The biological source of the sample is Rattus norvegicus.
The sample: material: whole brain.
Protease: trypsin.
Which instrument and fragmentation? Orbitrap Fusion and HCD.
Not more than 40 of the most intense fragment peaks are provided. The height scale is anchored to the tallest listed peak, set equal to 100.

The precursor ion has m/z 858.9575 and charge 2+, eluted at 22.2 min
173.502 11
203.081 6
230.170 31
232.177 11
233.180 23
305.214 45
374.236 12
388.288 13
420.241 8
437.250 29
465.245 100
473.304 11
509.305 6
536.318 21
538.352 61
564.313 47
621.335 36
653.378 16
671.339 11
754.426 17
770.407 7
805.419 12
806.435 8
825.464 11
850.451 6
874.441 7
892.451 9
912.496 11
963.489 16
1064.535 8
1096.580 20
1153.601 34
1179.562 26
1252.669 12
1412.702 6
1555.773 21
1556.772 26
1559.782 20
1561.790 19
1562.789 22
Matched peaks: 305.214 is intact tag; 437.250 is a1; 465.245 is b1; 536.318 is a2; 538.352 is y2; 564.313 is b2; 621.335 is b3; 653.378 is y3; 754.426 is y4; 805.419 is b5; 806.435 is b10^2; 825.464 is y5; 850.451 is precursor-NH3^2; 874.441 is b6-H2O; 892.451 is b6; 912.496 is y6; 963.489 is b7; 1064.535 is b8; 1096.580 is y8; 1153.601 is y9; 1179.562 is b9; 1252.669 is y10
Proposed peptide: [TMTpro]-C[Carbamidomethyl]VGPSSATDK[TMTpro]S
ID confidence: 0.99
Theoretical neutral mass: 1715.9009 Da
Precursor error: -0.3 ppm
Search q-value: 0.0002
Protein match: Thioredoxin-related transmembrane protein 1 (Tmx1, A0A8I6A1Z5)
Residues: 338-348
Order taken from the database: P4-S5